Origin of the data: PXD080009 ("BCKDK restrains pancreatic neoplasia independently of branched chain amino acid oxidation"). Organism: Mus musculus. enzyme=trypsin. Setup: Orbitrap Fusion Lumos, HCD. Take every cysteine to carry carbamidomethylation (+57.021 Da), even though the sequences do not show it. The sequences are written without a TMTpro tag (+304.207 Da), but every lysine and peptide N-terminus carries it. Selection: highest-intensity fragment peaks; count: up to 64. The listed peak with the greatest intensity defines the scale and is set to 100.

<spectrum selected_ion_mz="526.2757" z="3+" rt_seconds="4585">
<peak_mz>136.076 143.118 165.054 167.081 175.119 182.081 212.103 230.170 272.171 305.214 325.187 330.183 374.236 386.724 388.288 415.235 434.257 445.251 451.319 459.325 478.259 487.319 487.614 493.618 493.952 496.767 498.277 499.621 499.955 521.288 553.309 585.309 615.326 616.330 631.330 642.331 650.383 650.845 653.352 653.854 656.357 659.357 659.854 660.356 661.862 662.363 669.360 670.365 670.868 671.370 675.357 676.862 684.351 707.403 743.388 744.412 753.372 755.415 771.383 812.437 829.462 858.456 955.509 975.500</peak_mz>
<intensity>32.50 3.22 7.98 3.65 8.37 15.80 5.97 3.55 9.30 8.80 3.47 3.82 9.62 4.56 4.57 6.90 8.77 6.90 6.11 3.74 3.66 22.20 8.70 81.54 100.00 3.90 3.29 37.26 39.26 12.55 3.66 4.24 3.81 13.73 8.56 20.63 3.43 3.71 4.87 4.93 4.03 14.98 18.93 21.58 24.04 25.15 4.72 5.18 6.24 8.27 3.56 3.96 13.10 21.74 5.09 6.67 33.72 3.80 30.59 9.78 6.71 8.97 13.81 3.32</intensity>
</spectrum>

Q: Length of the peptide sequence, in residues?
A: Residue count: 11.

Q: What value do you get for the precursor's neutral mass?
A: Using (m/z − 1.00728) × 3, the mass is 1575.805 Da.

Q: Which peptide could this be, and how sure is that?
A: S[+79.9663]LYGLGSSRPR (confidence 99%)

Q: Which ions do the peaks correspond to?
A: 493.952 (parent-H3PO4+++ M+1), 493.618 (parent-H3PO4+++), 136.076 (Y immonium), 487.319 (b2-H3PO4), 707.403 (b4-H3PO4), 642.331 (y6-NH3), 659.357 (y6), 812.437 (y8-NH3), 272.171 (y2), 305.214 (tag ion), 175.119 (y1), 415.235 (y8++), 829.462 (y8), 386.724 (y7++), 585.309 (y5-NH3), 496.767 (y9++), 330.183 (y6++), 755.415 (y7-NH3), 553.309 (y10++), 650.383 (b3-H3PO4), 498.277 (y4-NH3)

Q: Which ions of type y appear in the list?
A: y1, y2, y6, y7, y8, y9 and y10.

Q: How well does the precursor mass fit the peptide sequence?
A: Since the calculated m/z is 526.2771, the error works out to -2.7 ppm.